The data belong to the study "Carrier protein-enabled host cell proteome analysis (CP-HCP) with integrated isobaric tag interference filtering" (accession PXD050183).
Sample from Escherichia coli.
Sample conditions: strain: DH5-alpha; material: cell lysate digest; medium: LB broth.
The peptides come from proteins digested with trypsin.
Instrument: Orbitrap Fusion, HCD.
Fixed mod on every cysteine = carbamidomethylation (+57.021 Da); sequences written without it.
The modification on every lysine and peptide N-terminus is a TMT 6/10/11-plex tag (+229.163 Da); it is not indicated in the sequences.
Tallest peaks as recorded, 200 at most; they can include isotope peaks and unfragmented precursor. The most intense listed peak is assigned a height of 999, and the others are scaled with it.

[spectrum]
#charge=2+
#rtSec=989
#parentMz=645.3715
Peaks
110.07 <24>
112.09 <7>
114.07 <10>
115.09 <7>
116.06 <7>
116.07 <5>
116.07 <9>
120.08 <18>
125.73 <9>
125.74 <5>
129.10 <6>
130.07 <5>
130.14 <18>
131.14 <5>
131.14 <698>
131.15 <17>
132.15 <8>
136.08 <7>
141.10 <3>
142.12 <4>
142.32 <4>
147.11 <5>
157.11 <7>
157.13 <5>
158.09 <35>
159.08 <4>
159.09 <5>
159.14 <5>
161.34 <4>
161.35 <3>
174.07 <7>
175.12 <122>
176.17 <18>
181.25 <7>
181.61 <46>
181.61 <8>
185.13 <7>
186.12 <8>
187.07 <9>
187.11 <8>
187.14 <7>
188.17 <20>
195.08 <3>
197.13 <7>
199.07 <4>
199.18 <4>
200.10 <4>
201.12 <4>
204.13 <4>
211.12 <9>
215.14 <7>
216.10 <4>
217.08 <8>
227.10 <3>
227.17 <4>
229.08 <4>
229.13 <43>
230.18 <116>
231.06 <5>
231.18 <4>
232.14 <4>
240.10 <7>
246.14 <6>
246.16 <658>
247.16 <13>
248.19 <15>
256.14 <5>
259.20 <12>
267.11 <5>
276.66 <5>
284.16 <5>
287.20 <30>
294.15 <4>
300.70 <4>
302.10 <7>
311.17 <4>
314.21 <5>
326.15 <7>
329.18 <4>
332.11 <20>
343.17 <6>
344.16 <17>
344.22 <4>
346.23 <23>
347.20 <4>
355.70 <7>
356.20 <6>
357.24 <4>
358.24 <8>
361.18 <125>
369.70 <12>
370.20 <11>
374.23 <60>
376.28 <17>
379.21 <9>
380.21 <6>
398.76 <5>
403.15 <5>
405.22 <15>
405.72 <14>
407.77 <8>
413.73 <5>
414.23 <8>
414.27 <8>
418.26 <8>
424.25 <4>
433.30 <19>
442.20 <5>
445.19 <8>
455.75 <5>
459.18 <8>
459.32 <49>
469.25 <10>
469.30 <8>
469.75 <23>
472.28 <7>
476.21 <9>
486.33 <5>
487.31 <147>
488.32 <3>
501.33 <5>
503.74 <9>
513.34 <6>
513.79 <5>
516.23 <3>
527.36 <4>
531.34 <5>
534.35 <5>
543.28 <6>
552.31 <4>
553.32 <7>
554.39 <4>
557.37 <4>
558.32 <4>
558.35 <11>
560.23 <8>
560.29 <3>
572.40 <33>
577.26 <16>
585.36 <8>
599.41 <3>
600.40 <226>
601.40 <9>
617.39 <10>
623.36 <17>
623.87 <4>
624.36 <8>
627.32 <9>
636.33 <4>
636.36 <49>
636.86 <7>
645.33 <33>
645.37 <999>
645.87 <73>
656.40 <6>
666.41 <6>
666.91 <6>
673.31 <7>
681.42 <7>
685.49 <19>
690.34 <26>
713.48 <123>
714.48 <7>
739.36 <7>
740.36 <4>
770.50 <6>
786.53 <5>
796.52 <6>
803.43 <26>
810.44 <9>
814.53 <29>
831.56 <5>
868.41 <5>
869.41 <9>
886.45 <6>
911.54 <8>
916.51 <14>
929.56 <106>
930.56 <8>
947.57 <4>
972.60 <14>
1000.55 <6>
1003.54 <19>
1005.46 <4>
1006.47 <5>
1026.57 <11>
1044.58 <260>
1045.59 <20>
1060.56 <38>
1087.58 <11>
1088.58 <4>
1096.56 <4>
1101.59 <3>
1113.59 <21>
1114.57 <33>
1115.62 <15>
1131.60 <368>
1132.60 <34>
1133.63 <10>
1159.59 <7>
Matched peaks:
imm. R-NH3	112.09
tag reporter	130.14
tag reporter	131.14
tag reporter	131.14
tag reporter	131.15
tag reporter iso1	132.15
y1-H2O+	157.11
y1-NH3+	158.09
internal DA-CO	159.08
y1+	175.12
internal DA	187.07
internal LT-CO	187.14
internal LT-H2O	197.13
internal TD-H2O	199.07
internal LL-CO	199.18
internal SL	201.12
internal LT	215.14
internal TD	217.08
internal LL	227.17
y2-NH3+	229.13
internal DD	231.06
y2+	246.16
y2+ iso1	247.16
internal DDA	302.10
internal SLL	314.21
internal TDD	332.11
y3-H2O+	343.17
y3-NH3+	344.16
y3+	361.18
internal TDDA	403.15
internal LTDD	445.19
y4-NH3+	459.18
y4+	476.21
y5-NH3+	560.23
y5+	577.26
b4+	600.40
b4+ iso1	601.40
p-H2O++	636.36
p-H2O++ iso1	636.86
p++	645.37
p++ iso1	645.87
y6-NH3+	673.31
y6+	690.34
b5+	713.48
b5+ iso1	714.48
a6+	786.53
b6-H2O+	796.52
y7+	803.43
b6+	814.53
b7-H2O+	911.54
y8+	916.51
b7+	929.56
b7+ iso1	930.56
y9+	1003.54
b8-H2O+	1026.57
b8+	1044.58
b8+ iso1	1045.59
b9+	1115.62
Sequence: GSLLLTDDAR - 0.99
Mods: only the fixed ones | Formula: C52[13C]4H97N14[15N]O19 | Monoisotopic mass: 1288.7190 Da | Error: +7.3 ppm | Bonds covered: 9 of 9 | Observed mass: 1288.728 Da